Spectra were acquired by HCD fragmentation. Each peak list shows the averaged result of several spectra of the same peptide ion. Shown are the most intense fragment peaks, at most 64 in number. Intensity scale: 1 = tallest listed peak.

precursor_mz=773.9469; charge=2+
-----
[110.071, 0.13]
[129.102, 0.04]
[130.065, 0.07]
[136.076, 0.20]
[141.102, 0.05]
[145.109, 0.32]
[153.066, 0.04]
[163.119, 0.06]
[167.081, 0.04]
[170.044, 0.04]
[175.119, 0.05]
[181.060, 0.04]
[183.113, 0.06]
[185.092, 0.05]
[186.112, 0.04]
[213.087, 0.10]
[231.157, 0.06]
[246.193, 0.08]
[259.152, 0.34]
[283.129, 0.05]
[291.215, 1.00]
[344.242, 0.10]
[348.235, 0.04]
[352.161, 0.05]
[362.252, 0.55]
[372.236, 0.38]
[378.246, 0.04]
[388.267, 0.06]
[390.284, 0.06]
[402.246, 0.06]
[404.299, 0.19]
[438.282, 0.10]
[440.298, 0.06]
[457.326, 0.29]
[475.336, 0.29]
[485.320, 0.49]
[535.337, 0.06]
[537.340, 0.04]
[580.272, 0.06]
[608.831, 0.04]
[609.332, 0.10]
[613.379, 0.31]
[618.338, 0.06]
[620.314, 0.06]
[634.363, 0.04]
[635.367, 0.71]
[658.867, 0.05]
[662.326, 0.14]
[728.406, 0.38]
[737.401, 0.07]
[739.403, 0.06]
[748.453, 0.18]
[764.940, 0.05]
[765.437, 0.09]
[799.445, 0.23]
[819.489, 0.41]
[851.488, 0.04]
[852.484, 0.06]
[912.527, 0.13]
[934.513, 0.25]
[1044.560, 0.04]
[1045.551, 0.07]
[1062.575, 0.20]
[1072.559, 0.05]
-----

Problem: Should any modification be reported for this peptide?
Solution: Yes, the following: an iTRAQ 4-plex tag on the N-terminus, carbamidomethylation on C8 and an iTRAQ 4-plex tag on K11.

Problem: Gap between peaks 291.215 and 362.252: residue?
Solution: The peaks are 71.037 apart, matching alanine (A) with residue mass 71.037.

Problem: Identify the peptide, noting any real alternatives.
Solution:
  [iTRAQ4plex]-NLIQDAIC[Carbamidomethyl]LAK[iTRAQ4plex]: confident, 99%

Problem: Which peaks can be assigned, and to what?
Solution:
m/z 291.215: y(1)
m/z 362.252: y(2)
m/z 475.336: y(3)
m/z 635.367: y(4)
m/z 748.453: y(5)
m/z 819.489: y(6)
m/z 934.513: y(7)
m/z 1062.575: y(8)
m/z 259.152: b(1)
m/z 372.236: b(2)
m/z 485.320: b(3)
m/z 613.379: b(4)
m/z 728.406: b(5)
m/z 799.445: b(6)
m/z 912.527: b(7)
m/z 1072.559: b(8)
m/z 618.338: y(4)-NH3
m/z 1044.560: y(8)-H2O
m/z 1045.551: y(8)-NH3
m/z 231.157: a(1)
m/z 344.242: a(2)
m/z 457.326: a(3)
m/z 764.940: prec-H2O^2
m/z 765.437: prec-NH3^2
m/z 145.109: cleaved tag

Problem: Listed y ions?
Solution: y1, y2, y3, y4, y5, y6, y7 and y8.

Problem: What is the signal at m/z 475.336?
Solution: mz=475.336; ion=y(3); description=the last 3 residues (LAK), charge 1+